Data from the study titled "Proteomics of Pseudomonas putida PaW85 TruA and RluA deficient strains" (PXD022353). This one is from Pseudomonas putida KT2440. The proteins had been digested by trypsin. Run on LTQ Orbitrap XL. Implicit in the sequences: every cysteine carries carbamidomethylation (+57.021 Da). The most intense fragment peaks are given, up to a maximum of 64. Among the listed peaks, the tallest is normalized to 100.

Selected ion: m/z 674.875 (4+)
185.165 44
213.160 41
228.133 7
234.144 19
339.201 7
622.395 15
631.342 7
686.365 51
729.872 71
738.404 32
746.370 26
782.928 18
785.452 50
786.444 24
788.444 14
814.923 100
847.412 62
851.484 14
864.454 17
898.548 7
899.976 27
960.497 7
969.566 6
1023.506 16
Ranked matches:
1. IVAPQLYIAVGISGAIQHLAGM[Oxidation]KDSK (0.90)
Mods: oxidation on M22 | Bonds covered: 9 of 25 | From protein: Electron transfer flavoprotein subunit alpha (etfA, Q88F97) | Protein positions: 248-273 | Organism: Pseudomonas putida | Observed mass: 2695.471 Da | Order taken from the database: I1-V2, A3-L6, G11-I12, G14-D24, S25-K26
Peaks accounted for: 234.144 y(2) +SK; 686.365 y(13)++; 729.872 y(14)++ +S; 814.923 y(16)++ +GI; 864.454 y(17)++ +V; 899.976 y(18)++ +A; 213.160 b(2) +IV; 622.395 b(6); 785.452 b(7) +Y; 898.548 b(8) +I; 969.566 b(9) +A; 782.928 y(16)-CH4SO++; 185.165 a(2); 228.133 AVG internal; 339.201 PQL internal